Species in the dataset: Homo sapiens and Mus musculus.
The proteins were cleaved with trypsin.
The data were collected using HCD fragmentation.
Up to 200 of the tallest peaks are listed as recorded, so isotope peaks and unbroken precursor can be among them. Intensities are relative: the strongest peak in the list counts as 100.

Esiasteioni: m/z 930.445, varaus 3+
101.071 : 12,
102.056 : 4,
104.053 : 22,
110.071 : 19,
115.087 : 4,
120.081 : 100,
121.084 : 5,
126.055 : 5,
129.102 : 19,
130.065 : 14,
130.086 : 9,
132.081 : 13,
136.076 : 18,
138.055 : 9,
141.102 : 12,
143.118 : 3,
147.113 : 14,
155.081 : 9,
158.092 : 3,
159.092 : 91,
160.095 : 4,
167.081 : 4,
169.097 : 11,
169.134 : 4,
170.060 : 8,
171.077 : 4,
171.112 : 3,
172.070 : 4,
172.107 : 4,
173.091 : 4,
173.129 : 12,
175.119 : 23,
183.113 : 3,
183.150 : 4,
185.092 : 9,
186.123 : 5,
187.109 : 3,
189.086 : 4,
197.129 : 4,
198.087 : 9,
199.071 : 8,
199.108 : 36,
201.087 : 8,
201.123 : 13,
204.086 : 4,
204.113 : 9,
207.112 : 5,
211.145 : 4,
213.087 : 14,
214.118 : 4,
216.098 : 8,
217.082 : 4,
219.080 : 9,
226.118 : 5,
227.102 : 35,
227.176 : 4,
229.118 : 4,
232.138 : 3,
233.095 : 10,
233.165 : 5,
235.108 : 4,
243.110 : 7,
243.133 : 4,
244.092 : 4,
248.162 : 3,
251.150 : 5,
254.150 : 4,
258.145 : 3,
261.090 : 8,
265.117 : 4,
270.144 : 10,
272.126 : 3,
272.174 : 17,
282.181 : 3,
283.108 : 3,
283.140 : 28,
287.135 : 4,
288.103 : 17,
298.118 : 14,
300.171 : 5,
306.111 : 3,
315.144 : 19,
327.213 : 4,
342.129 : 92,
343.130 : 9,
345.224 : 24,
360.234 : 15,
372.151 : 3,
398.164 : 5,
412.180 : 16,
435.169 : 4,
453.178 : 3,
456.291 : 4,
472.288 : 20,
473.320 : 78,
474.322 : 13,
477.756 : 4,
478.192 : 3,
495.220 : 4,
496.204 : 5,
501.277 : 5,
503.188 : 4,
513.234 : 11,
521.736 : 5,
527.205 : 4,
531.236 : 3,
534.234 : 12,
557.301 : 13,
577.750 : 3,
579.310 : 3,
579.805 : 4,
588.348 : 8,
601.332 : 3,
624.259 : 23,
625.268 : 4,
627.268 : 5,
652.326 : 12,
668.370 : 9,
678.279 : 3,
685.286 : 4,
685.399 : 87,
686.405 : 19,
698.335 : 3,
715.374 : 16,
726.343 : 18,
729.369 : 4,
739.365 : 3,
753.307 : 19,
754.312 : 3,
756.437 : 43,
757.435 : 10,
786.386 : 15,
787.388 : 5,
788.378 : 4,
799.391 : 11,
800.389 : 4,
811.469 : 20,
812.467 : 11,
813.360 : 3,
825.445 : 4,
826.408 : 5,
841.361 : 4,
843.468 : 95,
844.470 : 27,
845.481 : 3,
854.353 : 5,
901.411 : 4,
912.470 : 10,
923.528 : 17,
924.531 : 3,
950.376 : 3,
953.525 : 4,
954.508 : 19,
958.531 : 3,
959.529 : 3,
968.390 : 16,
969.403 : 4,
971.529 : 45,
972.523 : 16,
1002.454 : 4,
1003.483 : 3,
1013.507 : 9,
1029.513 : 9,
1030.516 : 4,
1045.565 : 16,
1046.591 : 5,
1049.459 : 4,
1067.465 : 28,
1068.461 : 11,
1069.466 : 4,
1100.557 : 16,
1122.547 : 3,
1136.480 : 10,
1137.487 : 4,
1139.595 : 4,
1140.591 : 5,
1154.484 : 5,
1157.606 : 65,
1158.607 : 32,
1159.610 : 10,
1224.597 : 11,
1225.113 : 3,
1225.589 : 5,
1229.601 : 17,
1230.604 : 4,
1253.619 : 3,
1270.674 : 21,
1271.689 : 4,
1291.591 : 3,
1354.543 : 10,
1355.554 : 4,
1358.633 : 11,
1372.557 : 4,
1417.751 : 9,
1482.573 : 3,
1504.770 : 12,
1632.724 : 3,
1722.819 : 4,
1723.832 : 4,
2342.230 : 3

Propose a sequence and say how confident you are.
PEDPGQETNVSMSFIWQSAPDIGRK
P(correct): 99%
Could also be: -

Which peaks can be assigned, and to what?
147.11 y1 | 360.23 y3 | 473.32 y4 | 588.35 y5 | 685.40 y6 | 756.44 y7 | 843.47 y8 | 971.53 y9 | 1157.61 y10 | 579.31 y10(2+) | 1270.67 y11 | 1417.75 y12 | 1504.77 y13 | 1224.60 y22(2+) | 227.10 b2 | 342.13 b3 | 496.20 b5 | 624.26 b6 | 753.31 b7 | 854.35 b8 | 968.39 b9 | 1067.47 b10 | 1154.48 b11 | 1372.56 b13 | 1632.72 b15 | 129.10 y1-H2O | 130.09 y1-NH3 | 172.11 y3-NH3(2+) | 456.29 y4-NH3 | 668.37 y6-NH3 | 825.45 y8-H2O | 953.53 y9-H2O | 954.51 y9-NH3 | 477.76 y9-NH3(2+) | 1139.60 y10-H2O | 1140.59 y10-NH3 | 478.19 b5-H2O | 950.38 b9-H2O | 1049.46 b10-H2O | 1136.48 b11-H2O | 1354.54 b13-H2O | 199.11 a2 | 141.10 internal-AP-CO | 143.12 internal-IG-CO | 155.08 internal-PG | 169.10 internal-AP | 171.11 internal-IG | 185.09 internal-DP-CO | 186.12 internal-NV-CO | 187.11 internal-VS | 198.09 internal-TN-H2O | 201.12 internal-DI-CO | 207.11 internal-SF-CO | 213.09 internal-DP | 214.12 internal-NV | 216.10 internal-TN | 219.08 internal-SM | 229.12 internal-DI | 235.11 internal-SF | 272.17 internal-IW-CO | 283.14 internal-PGQ | 287.14 internal-QSA | 288.10 internal-SMS-H2O | 300.17 internal-IW | 306.11 internal-SMS | 315.14 internal-WQ | 327.21 internal-IGR | 398.16 internal-DPGQ | 412.18 internal-PGQE | 453.18 internal-SMSF | 101.07 immonium Q | 102.06 immonium E | 104.05 immonium M | 120.08 immonium F | 159.09 immonium W | 121.08 immonium F M+1 | 160.10 immonium W M+1 | 343.13 b3 M+1 | 474.32 y4 M+1 | 686.41 y6 M+1 | 754.31 b7 M+1 | 757.44 y7 M+1 | 844.47 y8 M+1 | 1068.46 b10 M+1 | 1069.47 b10 M+2 | 1137.49 b11-H2O M+1 | 1158.61 y10 M+1 | 1159.61 y10 M+2 | 1355.55 b13-H2O M+1

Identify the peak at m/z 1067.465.
The peak at m/z 1067.465 belongs to b10, i.e. the first 10 residues (PEDPGQETNV), charge 1+.

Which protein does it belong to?
Gag-Pol polyprotein (gag-pro-pol, G4V4Z1, Mus musculus), residues 382 to 406 (not unique: other genes encoding it, 13).